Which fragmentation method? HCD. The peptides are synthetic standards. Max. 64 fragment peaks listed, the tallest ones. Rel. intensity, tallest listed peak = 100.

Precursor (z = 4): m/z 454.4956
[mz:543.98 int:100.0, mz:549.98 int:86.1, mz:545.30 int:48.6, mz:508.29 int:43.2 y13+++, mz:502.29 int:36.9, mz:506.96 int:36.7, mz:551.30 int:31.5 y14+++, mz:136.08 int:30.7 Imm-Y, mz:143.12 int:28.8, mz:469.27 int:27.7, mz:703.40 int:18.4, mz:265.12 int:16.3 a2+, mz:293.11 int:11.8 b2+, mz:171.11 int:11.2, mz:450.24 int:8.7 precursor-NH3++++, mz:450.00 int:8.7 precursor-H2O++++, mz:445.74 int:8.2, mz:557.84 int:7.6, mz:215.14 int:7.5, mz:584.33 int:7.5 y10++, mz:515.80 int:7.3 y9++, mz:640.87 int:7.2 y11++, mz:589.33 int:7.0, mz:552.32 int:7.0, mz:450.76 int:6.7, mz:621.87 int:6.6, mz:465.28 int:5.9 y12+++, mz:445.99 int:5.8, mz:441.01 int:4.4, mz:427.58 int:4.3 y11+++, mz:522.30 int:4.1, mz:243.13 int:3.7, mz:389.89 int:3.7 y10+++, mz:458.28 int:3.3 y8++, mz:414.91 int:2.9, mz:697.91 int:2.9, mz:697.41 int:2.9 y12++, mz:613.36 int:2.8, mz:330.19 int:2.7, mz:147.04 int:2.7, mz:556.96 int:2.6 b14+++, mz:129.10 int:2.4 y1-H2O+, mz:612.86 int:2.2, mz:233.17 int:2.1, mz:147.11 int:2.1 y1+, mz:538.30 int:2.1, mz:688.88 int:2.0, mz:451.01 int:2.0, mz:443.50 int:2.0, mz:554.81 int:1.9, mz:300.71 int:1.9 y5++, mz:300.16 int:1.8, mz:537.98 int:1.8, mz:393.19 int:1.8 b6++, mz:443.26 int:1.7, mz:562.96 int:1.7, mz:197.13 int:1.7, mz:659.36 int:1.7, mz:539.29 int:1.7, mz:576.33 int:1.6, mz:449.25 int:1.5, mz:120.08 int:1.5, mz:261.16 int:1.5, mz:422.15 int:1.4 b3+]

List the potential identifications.
YEEILHDSLDRLLAK (99%)

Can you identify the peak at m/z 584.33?
m/z 584.33 is due to y10++, that is, the last 10 residues (HDSLDRLLAK), charge 2+.

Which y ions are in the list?
y1, y5, y8, y9, y10, y11, y12, y13 and y14.

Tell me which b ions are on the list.
b2, b3, b6 and b14.